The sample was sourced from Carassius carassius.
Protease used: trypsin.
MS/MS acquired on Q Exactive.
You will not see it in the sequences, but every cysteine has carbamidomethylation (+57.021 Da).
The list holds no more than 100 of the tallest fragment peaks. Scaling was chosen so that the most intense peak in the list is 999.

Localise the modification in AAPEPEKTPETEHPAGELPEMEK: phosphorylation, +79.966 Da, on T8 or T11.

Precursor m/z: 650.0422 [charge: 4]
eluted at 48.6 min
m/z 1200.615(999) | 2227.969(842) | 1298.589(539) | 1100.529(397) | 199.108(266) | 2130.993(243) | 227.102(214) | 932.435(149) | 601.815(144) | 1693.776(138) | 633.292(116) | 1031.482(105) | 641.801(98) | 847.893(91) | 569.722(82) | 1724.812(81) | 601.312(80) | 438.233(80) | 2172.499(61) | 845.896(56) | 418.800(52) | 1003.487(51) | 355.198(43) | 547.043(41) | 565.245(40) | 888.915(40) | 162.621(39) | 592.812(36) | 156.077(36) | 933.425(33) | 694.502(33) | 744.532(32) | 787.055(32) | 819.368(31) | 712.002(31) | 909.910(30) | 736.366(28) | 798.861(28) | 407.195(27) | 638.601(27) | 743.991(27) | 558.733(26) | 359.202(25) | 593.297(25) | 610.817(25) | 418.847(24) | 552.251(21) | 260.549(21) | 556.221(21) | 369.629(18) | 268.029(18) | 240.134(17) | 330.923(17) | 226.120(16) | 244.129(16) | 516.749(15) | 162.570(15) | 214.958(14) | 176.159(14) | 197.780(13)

The modification must be on T8, not on T11, to fit y14^2 at 798.861 and y15 at 1693.776. The location is T8: AAPEPEKT[Phospho]PETEHPAGELPEMEK.

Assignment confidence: 98%
Peak annotations: 226.12 = internal PAG, 240.13 = b3, 355.20 = internal PEK, 407.20 = y3, 516.75 = b10-98^2, 633.29 = y5, 798.86 = y14^2, 888.92 = y16-98^2, 932.44 = y8, 1003.49 = y9, 1100.53 = y10, 1693.78 = y15, 2130.99 = y19-98